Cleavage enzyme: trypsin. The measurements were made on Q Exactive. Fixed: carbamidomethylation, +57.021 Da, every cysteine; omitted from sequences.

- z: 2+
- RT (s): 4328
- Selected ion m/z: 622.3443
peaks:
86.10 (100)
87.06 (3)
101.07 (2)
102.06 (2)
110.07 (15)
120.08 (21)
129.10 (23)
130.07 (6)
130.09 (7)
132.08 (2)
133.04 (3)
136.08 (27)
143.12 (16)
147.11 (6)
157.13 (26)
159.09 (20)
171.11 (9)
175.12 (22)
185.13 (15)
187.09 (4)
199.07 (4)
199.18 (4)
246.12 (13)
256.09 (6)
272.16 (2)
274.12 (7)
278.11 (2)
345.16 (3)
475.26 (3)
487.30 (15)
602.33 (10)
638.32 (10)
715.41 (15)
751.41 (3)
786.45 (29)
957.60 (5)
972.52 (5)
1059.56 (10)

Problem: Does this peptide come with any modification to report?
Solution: None.

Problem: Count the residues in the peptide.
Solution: The peptide has 11 residues.

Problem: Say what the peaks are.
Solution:
mz,ion
86.10,imm. L/I
786.45,y7
157.13,a2
175.12,y1
159.09,imm. W
185.13,b2
487.30,y4
715.41,y6
602.33,y5
1059.56,y9
972.52,y8
345.16,SWA internal
87.06,imm. N
272.16,b3

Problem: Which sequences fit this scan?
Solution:
1) ALSWAIDNVVR, 99%

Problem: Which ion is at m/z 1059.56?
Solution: The m/z 1059.56 peak is y9, meaning the last 9 residues (SWAIDNVVR), charge 1+.

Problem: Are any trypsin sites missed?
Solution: The peptide contains none.

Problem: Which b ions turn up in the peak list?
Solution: b2 and b3.